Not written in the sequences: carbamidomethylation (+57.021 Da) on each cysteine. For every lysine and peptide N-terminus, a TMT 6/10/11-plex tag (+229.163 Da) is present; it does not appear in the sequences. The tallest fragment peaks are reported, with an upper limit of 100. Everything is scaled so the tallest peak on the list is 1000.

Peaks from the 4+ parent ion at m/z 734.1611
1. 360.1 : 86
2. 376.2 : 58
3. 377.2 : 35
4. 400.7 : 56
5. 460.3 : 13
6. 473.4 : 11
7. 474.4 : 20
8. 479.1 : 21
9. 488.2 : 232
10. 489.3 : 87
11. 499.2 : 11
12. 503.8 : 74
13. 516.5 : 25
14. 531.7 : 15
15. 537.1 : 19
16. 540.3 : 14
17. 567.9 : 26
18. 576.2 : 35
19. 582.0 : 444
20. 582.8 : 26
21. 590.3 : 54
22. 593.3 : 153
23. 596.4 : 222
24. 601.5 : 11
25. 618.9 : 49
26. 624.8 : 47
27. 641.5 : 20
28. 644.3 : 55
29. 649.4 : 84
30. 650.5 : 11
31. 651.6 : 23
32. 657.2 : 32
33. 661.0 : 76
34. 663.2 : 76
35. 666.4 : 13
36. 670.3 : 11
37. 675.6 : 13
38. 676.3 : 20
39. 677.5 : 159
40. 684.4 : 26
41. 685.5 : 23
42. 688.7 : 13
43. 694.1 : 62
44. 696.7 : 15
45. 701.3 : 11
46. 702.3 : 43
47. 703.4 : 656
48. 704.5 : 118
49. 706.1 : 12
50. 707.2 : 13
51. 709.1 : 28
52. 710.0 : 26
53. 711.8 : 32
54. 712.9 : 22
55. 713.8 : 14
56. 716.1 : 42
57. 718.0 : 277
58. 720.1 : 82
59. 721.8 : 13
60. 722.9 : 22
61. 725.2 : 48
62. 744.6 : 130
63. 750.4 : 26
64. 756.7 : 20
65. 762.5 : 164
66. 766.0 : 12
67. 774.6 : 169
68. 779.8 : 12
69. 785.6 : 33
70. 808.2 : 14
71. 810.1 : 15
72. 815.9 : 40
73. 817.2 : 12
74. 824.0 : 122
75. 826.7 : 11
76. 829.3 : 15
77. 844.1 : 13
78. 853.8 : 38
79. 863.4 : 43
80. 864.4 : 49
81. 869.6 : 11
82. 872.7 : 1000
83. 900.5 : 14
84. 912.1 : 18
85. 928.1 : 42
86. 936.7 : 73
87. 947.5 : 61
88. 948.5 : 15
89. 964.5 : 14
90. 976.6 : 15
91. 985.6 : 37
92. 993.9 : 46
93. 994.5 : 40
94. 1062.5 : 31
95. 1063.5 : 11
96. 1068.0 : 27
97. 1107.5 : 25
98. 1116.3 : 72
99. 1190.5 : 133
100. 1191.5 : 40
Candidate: SLCIPFDQPVLNEGQKCIK, probability 99%
Molecular formula: C122[13C]12H220N29[15N]3O36S2; Precursor mass error: +1.0 ppm; Backbone bonds with an ion: 13 of 18; Taxon: Saccharomyces cerevisiae; Neutral mass: 2932.615 Da
Ions assigned: 376.2: y1, 489.3: y2, 649.4: y3, 567.9: y5++, 596.4: y6++, 718.0: y8++, 774.6: y9++, 824.0: y10++, 872.7: y11++, 582.0: y11+++, 744.6: y15+++, 590.3: b3, 703.4: b4, 947.5: b6, 1062.5: b7, 1190.5: b8, 644.3: b9++, 750.4: b11++, 650.5: y3 iso1, 704.5: b4 iso1, 948.5: b6 iso1, 1063.5: b7 iso1, 1191.5: b8 iso1

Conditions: Sample from Saccharomyces cerevisiae. Sample details: run type: fraction series; method: TMT 2-plex, multinotch SPS-MS3, Orbitrap Fusion; fraction: super-fraction 1. Fragment masses are of low resolution, good to about 0.5 m/z.